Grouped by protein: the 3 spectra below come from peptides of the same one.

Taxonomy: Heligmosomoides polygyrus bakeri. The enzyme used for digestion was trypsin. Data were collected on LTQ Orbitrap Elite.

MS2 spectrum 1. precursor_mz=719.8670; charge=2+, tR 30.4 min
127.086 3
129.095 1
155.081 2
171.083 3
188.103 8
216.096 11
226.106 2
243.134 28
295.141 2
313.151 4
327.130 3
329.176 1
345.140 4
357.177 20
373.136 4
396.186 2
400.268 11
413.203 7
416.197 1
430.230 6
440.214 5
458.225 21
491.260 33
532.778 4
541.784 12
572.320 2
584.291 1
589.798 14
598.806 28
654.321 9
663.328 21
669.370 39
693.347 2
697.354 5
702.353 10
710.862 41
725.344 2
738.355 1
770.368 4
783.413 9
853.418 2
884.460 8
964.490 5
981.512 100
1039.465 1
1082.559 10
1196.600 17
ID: IENTPTNPGDRPK
How sure: firm, 99%
Peak annotations:
127.086: internal-PG-CO
155.081: internal-PG
243.134: b2
295.141: internal-NTP-H2O
313.151: internal-NTP
327.130: internal-ENT-H2O
345.140: internal-ENT
357.177: b3
400.268: y3
430.230: a4
440.214: b4-H2O
458.225: b4
491.260: y9 2+
532.778: y10-H2O 2+
541.784: y10 2+
572.320: y5
589.798: y11-H2O 2+
598.806: y11 2+
654.321: y12-H2O 2+
663.328: y12 2+
669.370: y6
710.862: precursor-H2O 2+
770.368: b7
783.413: y7
884.460: y8
964.490: y9-NH3
981.512: y9
1039.465: b10
1082.559: y10
1196.600: y11

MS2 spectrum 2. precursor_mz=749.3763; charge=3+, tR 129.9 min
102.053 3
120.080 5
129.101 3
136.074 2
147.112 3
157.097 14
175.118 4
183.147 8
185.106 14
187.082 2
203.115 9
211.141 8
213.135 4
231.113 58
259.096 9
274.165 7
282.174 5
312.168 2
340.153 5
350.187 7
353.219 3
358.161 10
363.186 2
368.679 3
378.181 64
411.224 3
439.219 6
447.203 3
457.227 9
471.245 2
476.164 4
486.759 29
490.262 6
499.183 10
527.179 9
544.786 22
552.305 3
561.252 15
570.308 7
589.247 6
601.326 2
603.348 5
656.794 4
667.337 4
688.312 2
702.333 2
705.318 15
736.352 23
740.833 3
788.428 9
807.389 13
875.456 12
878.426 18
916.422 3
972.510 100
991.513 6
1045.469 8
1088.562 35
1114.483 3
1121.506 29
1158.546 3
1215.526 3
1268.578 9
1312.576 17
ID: EEVVISDSGELPLAAPFETDK
How sure: firm, 99%
Peak annotations:
102.053: a1
120.080: imm. F
129.101: y1-H2O
147.112: y1
259.096: b2
340.153: b3-H2O
353.219: internal-PLAA
358.161: b3
363.186: y3
368.679: y6 2+
439.219: b4-H2O
457.227: b4
544.786: y10 2+
552.305: b5-H2O
570.308: b5
601.326: y11 2+
736.352: y6
807.389: y7
878.426: y8
916.422: b9
991.513: y9
1045.469: b10
1088.562: y10
1158.546: b11

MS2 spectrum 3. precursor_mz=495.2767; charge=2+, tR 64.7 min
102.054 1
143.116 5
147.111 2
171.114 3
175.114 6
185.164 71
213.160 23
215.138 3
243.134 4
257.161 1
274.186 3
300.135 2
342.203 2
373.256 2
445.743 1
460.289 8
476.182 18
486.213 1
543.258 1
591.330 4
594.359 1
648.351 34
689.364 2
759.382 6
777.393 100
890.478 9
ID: VIEGMSVVR
How sure: firm, 99%
Peak annotations:
102.054: imm. E
185.164: a2
213.160: b2
215.138: internal-IE-CO
243.134: internal-IE
257.161: y2-NH3
274.186: y2
342.203: b3
373.256: y3
445.743: y8 2+
460.289: y4
591.330: y5
648.351: y6
759.382: y7-H2O
777.393: y7
890.478: y8

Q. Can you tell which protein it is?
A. Peptidyl-prolyl cis-trans isomerase (HPBE_LOCUS18682, A0A183G9Q2).

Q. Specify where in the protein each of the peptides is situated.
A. VIEGMSVVR (176-184), IENTPTNPGDRPK (186-198), EEVVISDSGELPLAAPFETDK (199-219).

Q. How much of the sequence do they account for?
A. The peptides cover 43 of the 224 residues, i.e. 19%.